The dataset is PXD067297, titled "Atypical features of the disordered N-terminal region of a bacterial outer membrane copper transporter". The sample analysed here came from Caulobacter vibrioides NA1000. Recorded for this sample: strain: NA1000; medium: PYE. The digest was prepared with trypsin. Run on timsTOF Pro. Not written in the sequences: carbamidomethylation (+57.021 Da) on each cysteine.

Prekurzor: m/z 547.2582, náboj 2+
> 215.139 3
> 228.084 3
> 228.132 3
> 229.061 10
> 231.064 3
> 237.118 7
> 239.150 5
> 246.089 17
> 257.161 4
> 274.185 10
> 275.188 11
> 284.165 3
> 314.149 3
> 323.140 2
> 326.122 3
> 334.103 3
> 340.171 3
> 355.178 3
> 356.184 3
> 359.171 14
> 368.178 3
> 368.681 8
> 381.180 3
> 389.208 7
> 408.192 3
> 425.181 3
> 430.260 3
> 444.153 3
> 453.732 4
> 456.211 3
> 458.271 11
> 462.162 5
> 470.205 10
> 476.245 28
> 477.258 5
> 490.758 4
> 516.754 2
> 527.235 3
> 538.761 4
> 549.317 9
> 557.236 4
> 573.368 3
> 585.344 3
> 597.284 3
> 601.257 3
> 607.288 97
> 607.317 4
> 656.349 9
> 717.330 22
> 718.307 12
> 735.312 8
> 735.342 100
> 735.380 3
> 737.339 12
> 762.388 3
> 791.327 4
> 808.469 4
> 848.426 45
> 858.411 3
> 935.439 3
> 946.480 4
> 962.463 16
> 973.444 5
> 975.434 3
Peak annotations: 228.084 (b2-H2O) | 228.132 (internal-NI) | 229.061 (b2-NH3) | 246.089 (b2) | 257.161 (y2-NH3) | 274.185 (y2) | 334.103 (internal-MSD) | 359.171 (b3) | 368.178 (y6^2) | 389.208 (y3) | 462.162 (internal-QMSD) | 470.205 (b4-NH3) | 476.245 (y4) | 601.257 (b5-NH3) | 607.288 (y5) | 717.330 (y6-H2O) | 718.307 (y6-NH3) | 735.342 (y6) | 848.426 (y7) | 962.463 (y8)
Match: MNIQMSDVR
Estimated confidence: secure
Theoretical neutral mass: 1092.5056 Da
Mass error: -3.4 ppm
Share of listed intensity explained: 69%
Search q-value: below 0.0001
Taxon: Caulobacter vibrioides
Measured neutral mass: 1092.502 Da
Order not shown by the fragments: V8-R9